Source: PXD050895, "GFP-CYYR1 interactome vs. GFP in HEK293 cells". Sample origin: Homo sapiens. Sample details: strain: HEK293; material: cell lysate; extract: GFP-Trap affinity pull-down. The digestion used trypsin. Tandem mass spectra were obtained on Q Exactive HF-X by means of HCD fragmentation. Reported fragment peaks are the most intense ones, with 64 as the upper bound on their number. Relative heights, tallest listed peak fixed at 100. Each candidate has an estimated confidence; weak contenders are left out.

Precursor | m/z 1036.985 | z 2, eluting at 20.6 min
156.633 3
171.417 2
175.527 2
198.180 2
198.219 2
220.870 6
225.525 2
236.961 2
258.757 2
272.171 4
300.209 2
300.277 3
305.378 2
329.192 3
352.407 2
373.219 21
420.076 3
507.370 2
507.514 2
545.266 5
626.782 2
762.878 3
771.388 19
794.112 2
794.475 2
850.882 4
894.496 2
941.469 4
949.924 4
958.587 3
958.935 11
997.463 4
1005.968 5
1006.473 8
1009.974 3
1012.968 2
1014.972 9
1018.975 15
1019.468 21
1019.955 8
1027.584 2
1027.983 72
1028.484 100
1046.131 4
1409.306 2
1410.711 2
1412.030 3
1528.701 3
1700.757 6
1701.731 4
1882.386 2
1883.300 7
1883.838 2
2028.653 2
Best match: SGQGSDRGSGSRPGIEGDTPR [fairly high]
Chemical formula: C80H133N31O34
Explained intensity: 59%
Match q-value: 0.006
Organism: Homo sapiens
Order taken from the database: S1-D6, R7-R12, P13-E16, G17-D18
Peaks accounted for: 272.171 (y2), 373.219 (y3), 545.266 (y5), 762.878 (y15-NH3^2), 771.388 (y15^2), 850.882 (b18^2), 941.469 (y9), 949.924 (b20^2), 1027.983 (precursor-H2O^2), 1028.484 (precursor-H2O^2 isotope), 1528.701 (b16), 1700.757 (b18)